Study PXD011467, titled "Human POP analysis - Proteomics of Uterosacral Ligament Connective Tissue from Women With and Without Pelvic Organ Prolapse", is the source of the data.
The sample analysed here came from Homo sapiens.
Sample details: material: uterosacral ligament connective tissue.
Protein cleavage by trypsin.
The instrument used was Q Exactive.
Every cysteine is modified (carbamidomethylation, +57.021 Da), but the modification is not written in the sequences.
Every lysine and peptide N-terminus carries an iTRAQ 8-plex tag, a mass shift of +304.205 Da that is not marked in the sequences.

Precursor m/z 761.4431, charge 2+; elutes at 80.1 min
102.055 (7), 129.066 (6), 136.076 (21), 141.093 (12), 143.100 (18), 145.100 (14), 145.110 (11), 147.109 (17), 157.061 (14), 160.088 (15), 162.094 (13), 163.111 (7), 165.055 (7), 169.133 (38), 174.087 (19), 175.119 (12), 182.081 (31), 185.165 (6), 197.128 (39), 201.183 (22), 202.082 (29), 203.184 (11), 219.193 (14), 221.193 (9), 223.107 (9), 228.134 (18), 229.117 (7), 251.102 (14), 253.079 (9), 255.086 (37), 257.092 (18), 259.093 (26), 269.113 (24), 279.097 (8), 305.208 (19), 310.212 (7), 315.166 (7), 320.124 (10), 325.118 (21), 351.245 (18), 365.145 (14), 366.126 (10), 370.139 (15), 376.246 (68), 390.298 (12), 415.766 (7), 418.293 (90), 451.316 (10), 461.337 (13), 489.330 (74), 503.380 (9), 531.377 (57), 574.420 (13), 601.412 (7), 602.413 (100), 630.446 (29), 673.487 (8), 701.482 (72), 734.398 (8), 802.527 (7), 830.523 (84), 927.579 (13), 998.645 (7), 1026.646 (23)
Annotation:
- 182.08: y1
- 269.11: y2
- 376.25: b1
- 489.33: b2
- 602.41: b3
- 701.48: b4
- 830.52: b5
- 927.58: b6
- 1026.65: b7
- 251.10: y2-H2O
- 365.15: y3-H2O
- 366.13: y3-NH3
- 461.34: a2
- 574.42: a3
- 673.49: a4
- 802.53: a5
- 998.65: a7
- 169.13: internal PV-CO
- 174.09: internal NS-CO
- 197.13: internal PV
- 202.08: internal NS
- 228.13: internal IN
- 229.12: internal VE
- 310.21: internal PVI
- 315.17: internal INS
- 102.06: immonium E
- 136.08: immonium Y
Sequences that fit:
1. ALLVEPVINSY | high, 99%
Elemental formula: C64[13C]7H116N15[15N]O20
Precursor mass error: -2.7 ppm
Bonds covered: 9 of 10
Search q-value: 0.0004
Stretches of unproven order: I8-N9